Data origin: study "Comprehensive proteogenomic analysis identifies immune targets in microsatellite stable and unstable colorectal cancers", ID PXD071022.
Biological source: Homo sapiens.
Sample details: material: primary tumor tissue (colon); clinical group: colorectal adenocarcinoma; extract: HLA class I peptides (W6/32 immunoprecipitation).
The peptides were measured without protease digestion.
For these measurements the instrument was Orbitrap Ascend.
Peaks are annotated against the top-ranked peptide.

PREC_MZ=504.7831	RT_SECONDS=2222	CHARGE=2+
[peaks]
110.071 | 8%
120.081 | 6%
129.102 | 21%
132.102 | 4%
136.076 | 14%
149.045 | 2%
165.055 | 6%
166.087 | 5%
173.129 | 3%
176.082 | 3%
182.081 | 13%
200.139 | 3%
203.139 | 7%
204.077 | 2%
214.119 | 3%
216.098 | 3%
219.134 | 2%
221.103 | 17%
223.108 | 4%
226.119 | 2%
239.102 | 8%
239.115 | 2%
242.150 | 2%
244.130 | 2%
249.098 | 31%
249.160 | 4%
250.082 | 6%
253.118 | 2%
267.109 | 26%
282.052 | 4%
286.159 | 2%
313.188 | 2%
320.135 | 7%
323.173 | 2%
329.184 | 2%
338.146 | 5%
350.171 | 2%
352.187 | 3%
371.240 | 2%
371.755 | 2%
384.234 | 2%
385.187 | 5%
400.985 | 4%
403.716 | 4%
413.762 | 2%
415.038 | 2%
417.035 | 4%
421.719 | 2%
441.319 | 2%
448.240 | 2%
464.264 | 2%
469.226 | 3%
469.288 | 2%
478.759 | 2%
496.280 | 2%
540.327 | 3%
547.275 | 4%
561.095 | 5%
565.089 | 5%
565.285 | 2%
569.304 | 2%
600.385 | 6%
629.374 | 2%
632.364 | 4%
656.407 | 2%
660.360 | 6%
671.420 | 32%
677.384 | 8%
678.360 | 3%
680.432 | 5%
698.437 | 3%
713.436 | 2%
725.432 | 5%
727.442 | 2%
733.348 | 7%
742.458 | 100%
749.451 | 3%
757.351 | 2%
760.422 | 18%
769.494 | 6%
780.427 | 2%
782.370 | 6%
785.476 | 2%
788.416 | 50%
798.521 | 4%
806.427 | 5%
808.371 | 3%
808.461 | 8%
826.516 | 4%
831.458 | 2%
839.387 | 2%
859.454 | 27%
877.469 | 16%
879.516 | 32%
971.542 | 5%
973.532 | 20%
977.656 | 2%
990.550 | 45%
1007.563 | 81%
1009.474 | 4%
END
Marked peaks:
y1 132.102
y2 203.139
y5 600.385
y6 671.420
y7 742.458
y8 879.516
b2 267.109
b3 338.146
b5 565.285
b7 806.427
b7++ 403.716
b8 877.469
y3-H2O 313.188
y7-NH3 725.432
b2-H2O 249.098
b3-H2O 320.135
b5-H2O 547.275
b6-H2O 660.360
b7-H2O 788.416
b8-H2O 859.454
a2 239.115
int. LQ 242.150
int. ARLQ 469.288
Imm-H 110.071
Match: EHAARLQAL
Confidence: high, 99%
Formula: C43H73N15O13; Theoretical neutral mass: 1007.5512 Da; Error: +0.4 ppm; Intensity explained: 46%; Backbone bonds with an ion: 7 of 8; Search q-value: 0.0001; From protein: Ras association domain-containing protein 7 (RASSF7, Q02833); Species: Homo sapiens
Another precursor seems to contribute: AKKISQLGY, 2+, precursor 504.30. Ions: y1 182.081, b2 200.139, y2 239.102, y3 352.187, b4 441.319, b6 656.407, b7 769.494, y7 808.461, b8 826.516